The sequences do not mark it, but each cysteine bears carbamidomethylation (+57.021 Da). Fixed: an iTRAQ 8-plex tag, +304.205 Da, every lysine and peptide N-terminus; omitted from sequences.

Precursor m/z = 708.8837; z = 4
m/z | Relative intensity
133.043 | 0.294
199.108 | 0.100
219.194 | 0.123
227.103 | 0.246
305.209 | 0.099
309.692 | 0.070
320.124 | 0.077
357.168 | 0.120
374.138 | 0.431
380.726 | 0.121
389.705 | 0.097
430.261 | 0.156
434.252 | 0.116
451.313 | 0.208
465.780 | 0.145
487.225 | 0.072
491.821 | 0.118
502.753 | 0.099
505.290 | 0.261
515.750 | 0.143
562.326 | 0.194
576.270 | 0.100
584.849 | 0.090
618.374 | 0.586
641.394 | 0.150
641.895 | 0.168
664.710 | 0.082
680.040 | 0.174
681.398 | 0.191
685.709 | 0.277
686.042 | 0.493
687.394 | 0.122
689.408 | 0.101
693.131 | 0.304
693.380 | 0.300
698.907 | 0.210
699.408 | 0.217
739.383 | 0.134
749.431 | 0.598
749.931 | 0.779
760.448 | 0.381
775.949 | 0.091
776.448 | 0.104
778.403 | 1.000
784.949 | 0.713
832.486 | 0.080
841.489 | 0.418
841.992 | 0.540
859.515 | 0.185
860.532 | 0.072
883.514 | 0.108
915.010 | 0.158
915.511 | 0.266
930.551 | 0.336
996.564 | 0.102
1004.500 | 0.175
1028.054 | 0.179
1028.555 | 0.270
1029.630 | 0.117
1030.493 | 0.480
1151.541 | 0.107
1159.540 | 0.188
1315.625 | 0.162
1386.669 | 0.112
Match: EALCPEM[Oxidation]LATDLADYLVRK
Match probability: 0.99
Not ruled out: none
Theoretical neutral mass: 2831.5023 Da; Precursor mass error: +1.2 ppm; Share of listed intensity explained: 63%; Protein: Argininosuccinate lyase (PHATRDRAFT_34526, B7FV31); Measured neutral mass: 2831.506 Da
Peak annotations:
- 451.313: y1
- 491.821: y5^2
- 584.849: y7^2
- 641.394: y8^2
- 698.907: y9^2
- 749.431: y10^2
- 784.949: y11^2
- 841.489: y12^2
- 915.010: y13^2
- 1028.054: y15^2
- 685.709: y15^3
- 434.252: b1
- 505.290: b2
- 618.374: b3
- 778.403: b4
- 1004.500: b6
- 1151.541: b7
- 775.949: y11-18^2
- 832.486: y12-18^2
- 374.138: internal PEM[Oxidation]
- 133.043: immonium C(cam)
- 305.209: intact tag
- 641.895: y8^2 isotope
- 686.042: y15^3 isotope
- 699.408: y9^2 isotope
- 749.931: y10^2 isotope
- 776.448: y11-18^2 isotope
- 841.992: y12^2 isotope
- 915.511: y13^2 isotope
- 1028.555: y15^2 isotope

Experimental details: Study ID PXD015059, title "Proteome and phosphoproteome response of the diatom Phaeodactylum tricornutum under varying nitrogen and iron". This sample is of Phaeodactylum tricornutum origin. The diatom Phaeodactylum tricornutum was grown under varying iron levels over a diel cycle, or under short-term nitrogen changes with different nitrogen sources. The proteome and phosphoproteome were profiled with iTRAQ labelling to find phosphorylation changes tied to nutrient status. Recorded for this sample: material: cells. The enzyme used for digestion was trypsin. Note that the instrument was LTQ Orbitrap Velos.